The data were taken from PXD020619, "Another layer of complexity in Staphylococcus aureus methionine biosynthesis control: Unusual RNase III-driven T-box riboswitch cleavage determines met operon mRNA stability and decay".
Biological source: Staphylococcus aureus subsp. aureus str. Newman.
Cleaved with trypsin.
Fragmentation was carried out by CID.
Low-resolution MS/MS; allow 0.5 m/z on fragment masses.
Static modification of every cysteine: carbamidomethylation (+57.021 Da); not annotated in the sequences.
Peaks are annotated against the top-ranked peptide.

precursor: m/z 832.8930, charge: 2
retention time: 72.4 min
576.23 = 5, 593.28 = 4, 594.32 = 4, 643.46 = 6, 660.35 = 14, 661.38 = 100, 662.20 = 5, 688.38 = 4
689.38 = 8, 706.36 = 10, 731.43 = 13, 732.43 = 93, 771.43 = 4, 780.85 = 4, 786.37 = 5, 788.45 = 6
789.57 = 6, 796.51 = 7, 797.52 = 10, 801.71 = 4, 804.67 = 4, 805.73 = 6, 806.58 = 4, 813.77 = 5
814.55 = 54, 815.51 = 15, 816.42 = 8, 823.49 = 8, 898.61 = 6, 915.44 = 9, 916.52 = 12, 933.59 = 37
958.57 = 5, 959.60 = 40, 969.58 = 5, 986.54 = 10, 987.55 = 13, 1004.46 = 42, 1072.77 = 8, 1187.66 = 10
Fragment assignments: 661.38: y5; 732.43: y6; 959.60: y8; 1072.77: y9; 1187.66: y10; 593.28: b5; 706.36: b6; 933.59: b8; 1004.46: b9; 643.46: y5-H2O; 576.23: b5-NH3; 688.38: b6-H2O; 689.38: b6-NH3; 915.44: b8-H2O; 916.52: b8-NH3; 986.54: b9-H2O; 987.55: b9-NH3; 662.20: y5 13C
Peptide candidates:
- FSNEDIQVAPSYER(+10), 90%
Modified residues: a heavy SILAC label on R14
Elemental formula: C66[13C]6H107N15[15N]4O26
Mass error: -0.2 ppm
Matched intensity: 68%
Species: Staphylococcus aureus
Order taken from the database: F1-E4, Q7-V8, P10-R14